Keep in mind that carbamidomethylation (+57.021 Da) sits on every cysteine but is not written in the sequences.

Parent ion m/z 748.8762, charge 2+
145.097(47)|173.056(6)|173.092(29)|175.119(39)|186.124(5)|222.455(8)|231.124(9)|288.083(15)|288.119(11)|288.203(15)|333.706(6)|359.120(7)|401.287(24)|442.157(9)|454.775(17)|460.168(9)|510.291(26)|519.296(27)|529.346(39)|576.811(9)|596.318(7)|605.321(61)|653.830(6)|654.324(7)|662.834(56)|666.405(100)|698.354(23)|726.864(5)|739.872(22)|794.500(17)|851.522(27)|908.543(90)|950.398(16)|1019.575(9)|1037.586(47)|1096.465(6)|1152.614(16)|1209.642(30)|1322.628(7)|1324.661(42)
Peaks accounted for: 175.119 = y1 +R; 288.203 = y2 +I; 401.287 = y3 +L; 529.346 = y4 +Q; 666.405 = y5 +H; 794.500 = y6 +K; 851.522 = y7 +G; 908.543 = y8 +G; 454.775 = y8++; 1037.586 = y9 +E; 519.296 = y9++; 1152.614 = y10 +D; 576.811 = y10++; 1209.642 = y11 +G; 605.321 = y11++; 1324.661 = y12 +D; 662.834 = y12++; 698.354 = y13++ +A; 173.092 = b2 +TA; 288.119 = b3 +D; 460.168 = b5 +GD; 1096.465 = b11; 1322.628 = b13 +LI; 1019.575 = y9-H2O; 510.291 = y9-H2O++; 596.318 = y11-H2O++; 653.830 = y12-H2O++; 654.324 = y12-NH3++; 442.157 = b5-H2O; 950.398 = b10-H2O; 145.097 = a2; 739.872 = precursor-H2O++; 173.056 = int(DG); 186.124 = int(GK); 288.083 = int(DGD); 359.120 = int(ADGD)
Candidates, best first:
1. TADGDEGGKHQLIR (confidence 99%)
Chemical formula: C61H101N21O23
Monoisotopic mass: 1495.7379 Da
Precursor mass error: -0.0 ppm
Intensity explained: 97%
Bonds covered: 13 of 13
Source protein: 23 kDa subunit of oxygen evolving system of photosystem II (KK1_005944, A0A151U238)
Protein positions: 212-225
Protein's organism: Cajanus cajan
Measured neutral mass: 1495.738 Da

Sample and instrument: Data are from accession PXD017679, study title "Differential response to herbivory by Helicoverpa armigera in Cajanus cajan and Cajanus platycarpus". The sample was taken from Cajanus cajan. Sample conditions: material: leaf. Digestion protease: trypsin. Run on Q Exactive HF.